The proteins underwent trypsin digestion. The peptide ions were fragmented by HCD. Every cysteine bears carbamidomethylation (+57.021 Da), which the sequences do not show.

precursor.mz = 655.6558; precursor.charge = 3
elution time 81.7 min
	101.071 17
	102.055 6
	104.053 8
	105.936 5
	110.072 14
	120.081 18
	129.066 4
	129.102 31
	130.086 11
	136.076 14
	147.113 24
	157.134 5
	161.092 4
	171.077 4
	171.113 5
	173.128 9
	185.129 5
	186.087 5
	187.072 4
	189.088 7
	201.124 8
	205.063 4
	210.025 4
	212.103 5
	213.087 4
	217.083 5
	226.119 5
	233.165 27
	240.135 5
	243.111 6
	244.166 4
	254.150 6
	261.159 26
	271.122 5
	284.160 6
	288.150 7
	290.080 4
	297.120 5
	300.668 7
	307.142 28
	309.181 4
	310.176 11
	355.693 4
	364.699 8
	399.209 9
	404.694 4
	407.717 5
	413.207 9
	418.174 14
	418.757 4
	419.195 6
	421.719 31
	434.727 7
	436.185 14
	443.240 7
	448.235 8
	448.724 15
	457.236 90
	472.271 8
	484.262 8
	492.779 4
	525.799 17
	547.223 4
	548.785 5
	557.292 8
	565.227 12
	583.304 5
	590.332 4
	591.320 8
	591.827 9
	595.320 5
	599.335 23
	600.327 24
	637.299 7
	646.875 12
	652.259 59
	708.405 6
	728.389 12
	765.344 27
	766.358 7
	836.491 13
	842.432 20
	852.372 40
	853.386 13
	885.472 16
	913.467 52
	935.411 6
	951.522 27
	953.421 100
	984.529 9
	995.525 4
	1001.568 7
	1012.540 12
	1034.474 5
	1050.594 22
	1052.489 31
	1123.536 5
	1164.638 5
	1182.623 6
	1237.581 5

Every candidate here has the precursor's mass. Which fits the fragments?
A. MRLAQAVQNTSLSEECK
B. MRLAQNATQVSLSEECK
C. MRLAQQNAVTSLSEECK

C (MRLAQQNAVTSLSEECK). b and y ions matched: 14 for A, 12 for B and 23 for C.

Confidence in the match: firm, 99%
Ions assigned: 101.071 -> imm. Q, 102.055 -> imm. E, 104.053 -> imm. M, 129.102 -> y1-H2O, 130.086 -> y1-NH3, 147.113 -> y1, 157.134 -> int(LA-CO), 161.092 -> int(TS-CO), 171.077 -> int(TS-H2O), 171.113 -> int(AV), 173.128 -> int(VT-CO), 185.129 -> int(LA), 186.087 -> int(NA), 189.088 -> int(TS), 201.124 -> int(VT), 217.083 -> int(SE), 243.111 -> int(QN), 271.122 -> b2-NH3, 288.150 -> b2, 290.080 -> int(EC), 300.668 -> b5++, 307.142 -> y2, 355.693 -> b6-H2O++, 364.699 -> b6++, 413.207 -> b7-NH3++, 418.174 -> y3-H2O, 421.719 -> b7++, 436.185 -> y3, 448.235 -> b8-H2O++, 448.724 -> b8-NH3++, 457.236 -> b8++, 472.271 -> b4, 547.223 -> y4-H2O, 548.785 -> b10-NH3++, 557.292 -> b10++, 565.227 -> y4, 583.304 -> b5-NH3, 600.327 -> b5, 652.259 -> y5, 728.389 -> b6, 765.344 -> y6, 842.432 -> b7, 852.372 -> y7, 885.472 -> a8, 913.467 -> b8, 935.411 -> y8-H2O, 953.421 -> y8, 1012.540 -> b9, 1034.474 -> y9-H2O, 1052.489 -> y9, 1123.536 -> y10, 1237.581 -> y11